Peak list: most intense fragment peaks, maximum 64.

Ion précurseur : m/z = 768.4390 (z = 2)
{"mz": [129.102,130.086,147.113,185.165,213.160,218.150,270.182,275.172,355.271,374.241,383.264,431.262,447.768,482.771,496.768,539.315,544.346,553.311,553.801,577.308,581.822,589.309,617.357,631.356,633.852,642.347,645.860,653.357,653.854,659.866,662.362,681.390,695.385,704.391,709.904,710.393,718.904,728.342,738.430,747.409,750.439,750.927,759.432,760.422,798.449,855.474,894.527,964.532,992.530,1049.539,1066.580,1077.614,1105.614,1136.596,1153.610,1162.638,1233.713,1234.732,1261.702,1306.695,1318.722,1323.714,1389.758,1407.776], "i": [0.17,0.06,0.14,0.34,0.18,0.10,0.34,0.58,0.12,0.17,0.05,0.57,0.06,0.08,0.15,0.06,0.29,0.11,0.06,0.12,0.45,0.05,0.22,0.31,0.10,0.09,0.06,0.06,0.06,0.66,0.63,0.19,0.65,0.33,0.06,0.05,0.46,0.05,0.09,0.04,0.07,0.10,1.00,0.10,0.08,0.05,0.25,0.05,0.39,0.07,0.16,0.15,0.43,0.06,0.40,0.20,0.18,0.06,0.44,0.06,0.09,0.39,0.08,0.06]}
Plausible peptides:
1) VLGLSGDRGHLGVGAK	0.99
Calculated mass: 1534.8580 Da; Mass error: +3.6 ppm; Share of listed intensity explained: 87%; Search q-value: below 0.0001; Protein: Tungsten containing formylmethanofuran dehydrogenase, subunit A (fwdA, Q6LXU8); Organism: Methanococcus maripaludis
Labelled peaks: 147.113 y1, 218.150 y2, 275.172 y3, 374.241 y4, 431.262 y5, 544.346 y6, 738.430 y8, 894.527 y9, 447.768 y9 2+, 1066.580 y11, 1153.610 y12, 577.308 y12 2+, 633.852 y13 2+, 1323.714 y14, 662.362 y14 2+, 718.904 y15 2+, 213.160 b2, 270.182 b3, 383.264 b4, 642.347 b7, 798.449 b8, 855.474 b9, 992.530 b10, 496.768 b10 2+, 1105.614 b11, 553.311 b11 2+, 1162.638 b12, 581.822 b12 2+, 1261.702 b13, 631.356 b13 2+, 1318.722 b14, 659.866 b14 2+, 1389.758 b15, 695.385 b15 2+, 129.102 y1-H2O, 130.086 y1-NH3, 1306.695 y14-NH3, 653.357 y14-H2O 2+, 653.854 y14-NH3 2+, 709.904 y15-H2O 2+, 710.393 y15-NH3 2+, 185.165 a2, 355.271 a4, 964.532 a10, 1077.614 a11, 1233.713 a13, 759.432 prec-H2O 2+

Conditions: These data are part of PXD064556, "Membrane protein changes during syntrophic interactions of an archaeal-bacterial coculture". Species listed for the study: Nitratidesulfovibrio vulgaris str. Hildenborough and Methanococcus maripaludis S2. Sample details: treatment: monoculture; material: whole cells; medium: CCMA medium, anaerobic, 37 °C; time: stationary phase. Proteins were digested with trypsin. Recorded with HCD fragmentation (instrument: Orbitrap Exploris 480).